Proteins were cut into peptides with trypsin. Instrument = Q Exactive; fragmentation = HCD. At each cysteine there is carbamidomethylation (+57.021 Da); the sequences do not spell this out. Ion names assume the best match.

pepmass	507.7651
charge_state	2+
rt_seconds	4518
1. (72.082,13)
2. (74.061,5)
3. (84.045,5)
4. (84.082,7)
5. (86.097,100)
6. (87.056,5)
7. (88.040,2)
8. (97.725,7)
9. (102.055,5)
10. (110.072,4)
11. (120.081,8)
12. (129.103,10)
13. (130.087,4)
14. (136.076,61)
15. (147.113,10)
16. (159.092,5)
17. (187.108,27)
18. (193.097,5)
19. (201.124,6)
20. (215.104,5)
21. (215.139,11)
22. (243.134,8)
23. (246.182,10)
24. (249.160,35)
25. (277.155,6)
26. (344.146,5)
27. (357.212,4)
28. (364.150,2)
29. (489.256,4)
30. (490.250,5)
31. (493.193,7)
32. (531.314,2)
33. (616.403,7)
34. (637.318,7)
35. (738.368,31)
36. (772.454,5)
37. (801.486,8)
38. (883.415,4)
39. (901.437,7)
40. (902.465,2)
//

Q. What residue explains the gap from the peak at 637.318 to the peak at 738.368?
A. The spacing comes out at 101.050. That corresponds to threonine (T), residue mass 101.048.

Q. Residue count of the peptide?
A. It contains 8 residues.

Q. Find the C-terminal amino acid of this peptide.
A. The residue is lysine (K).

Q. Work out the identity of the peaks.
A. Imm-V 72.082, Imm-T 74.061, Imm-E-H2O 84.045, Imm-K-NH3 84.082, Imm-L/I 86.097, Imm-D 88.040, Imm-E 102.055, Imm-F 120.081, y1-H2O 129.103, y1-NH3 130.087, Imm-Y 136.076, y1 147.113, y2 246.182, a2 249.160, b2 277.155, int DEV 344.146, y3-H2O 357.212, int TFD 364.150, y4 490.250, int TFDE 493.193, y5 637.318, y6 738.368, y7-H2O 883.415, y7 901.437

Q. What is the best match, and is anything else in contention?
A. LYTFDEVK
P(correct): 0.99
Other contenders: nothing close

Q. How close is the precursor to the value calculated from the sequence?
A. The calculated m/z comes out at 507.7608, for an error of +8.6 ppm.

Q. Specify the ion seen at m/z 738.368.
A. m/z 738.368 is identified as y6, representing the last 6 residues (TFDEVK), charge 1+.